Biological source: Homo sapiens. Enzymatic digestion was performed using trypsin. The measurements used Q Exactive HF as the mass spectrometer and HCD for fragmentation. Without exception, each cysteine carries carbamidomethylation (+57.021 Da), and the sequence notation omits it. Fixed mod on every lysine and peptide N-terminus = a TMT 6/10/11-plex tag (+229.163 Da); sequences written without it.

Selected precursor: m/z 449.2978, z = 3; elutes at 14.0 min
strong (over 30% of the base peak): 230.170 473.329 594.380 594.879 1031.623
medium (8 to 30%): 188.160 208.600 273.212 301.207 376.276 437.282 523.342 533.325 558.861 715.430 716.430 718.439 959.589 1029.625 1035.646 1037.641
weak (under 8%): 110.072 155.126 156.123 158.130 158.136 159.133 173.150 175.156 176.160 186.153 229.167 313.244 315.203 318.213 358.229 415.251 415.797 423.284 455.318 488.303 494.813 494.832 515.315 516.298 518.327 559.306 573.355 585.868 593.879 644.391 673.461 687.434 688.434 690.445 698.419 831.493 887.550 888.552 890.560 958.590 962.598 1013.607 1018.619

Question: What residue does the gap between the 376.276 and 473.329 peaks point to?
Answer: That is a gap of 97.053, so it matches proline (P) (residue mass 97.053).

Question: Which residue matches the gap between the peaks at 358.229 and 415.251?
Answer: The spacing comes out at 57.022. That corresponds to glycine (G), residue mass 57.021.

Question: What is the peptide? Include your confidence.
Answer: AGGTKPK 0.99

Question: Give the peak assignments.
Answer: 230.17 (tag ion), 273.21 (a1), 301.21 (b1), 358.23 (b2), 376.28 (y1), 415.25 (b3), 415.80 (y3^2), 437.28 (b5^2), 455.32 (y2-18), 473.33 (y2), 488.30 (a4), 494.83 (y5^2), 516.30 (b4), 523.34 (y6^2), 573.36 (internal-GGTK)

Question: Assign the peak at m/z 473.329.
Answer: What appears at m/z 473.329 is y2, namely the last 2 residues (PK), charge 1+.

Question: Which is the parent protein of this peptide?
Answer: Histone H1.2 (H1-2, P16403), residues 123 to 129.

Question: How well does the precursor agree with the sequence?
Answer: From the calculated m/z, 449.2972, an error of +1.3 ppm follows.

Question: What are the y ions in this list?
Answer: y1, y2, y3, y5 and y6.